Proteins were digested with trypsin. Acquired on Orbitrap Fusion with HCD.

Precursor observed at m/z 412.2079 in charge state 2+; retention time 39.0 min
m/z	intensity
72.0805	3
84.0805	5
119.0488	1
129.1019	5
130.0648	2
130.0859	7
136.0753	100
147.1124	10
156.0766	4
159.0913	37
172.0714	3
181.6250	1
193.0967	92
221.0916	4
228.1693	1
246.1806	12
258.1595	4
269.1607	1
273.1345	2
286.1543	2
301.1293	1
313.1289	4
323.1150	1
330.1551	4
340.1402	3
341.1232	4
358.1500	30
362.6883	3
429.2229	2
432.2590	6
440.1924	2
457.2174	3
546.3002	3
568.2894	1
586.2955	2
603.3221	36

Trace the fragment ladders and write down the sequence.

The precursor appears at m/z 412.2079 with charge 2+; its neutral mass is 822.401 Da.

y-ion series, C-terminus onward, starting at 19.018 (water plus a proton):
y1 147.1124: +128.0946 = K
y2 246.1806: +99.0682 = V
y3 432.2590: +186.0784 = W
y4 546.3002: +114.0412 = N
y5 603.3221: +57.0219 = G
From: last y ion; to: whole peptide (MH+); difference: 220.09 = a gap, perhaps G + Y

So far the sequence reads [220.09]GNWVK, with masses in place of the unread parts.

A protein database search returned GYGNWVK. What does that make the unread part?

220.09: GY, 220.085 by calculation
Peptide mass: 822.402 Da (calculated).

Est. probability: 99%
Fragment matches: {"y_1": 147.1124, "y_2": 246.1806, "y_3": 432.2590, "y_4": 546.3002, "y_5": 603.3221, "b_2": 221.0916, "y_1-H2O": 129.1019, "y_1-NH3": 130.0859, "y_2-H2O": 228.1693, "y_5-NH3": 586.2955, "a_2": 193.0967, "int. GN": 172.0714, "int. WV-CO": 258.1595, "int. NW-CO": 273.1345, "int. WV": 286.1543, "int. NW": 301.1293, "int. GNW": 358.1500, "int. GNWV": 457.2174, "Imm-V": 72.0805, "Imm-K-NH3": 84.0805, "Imm-Y": 136.0753, "Imm-W": 159.0913}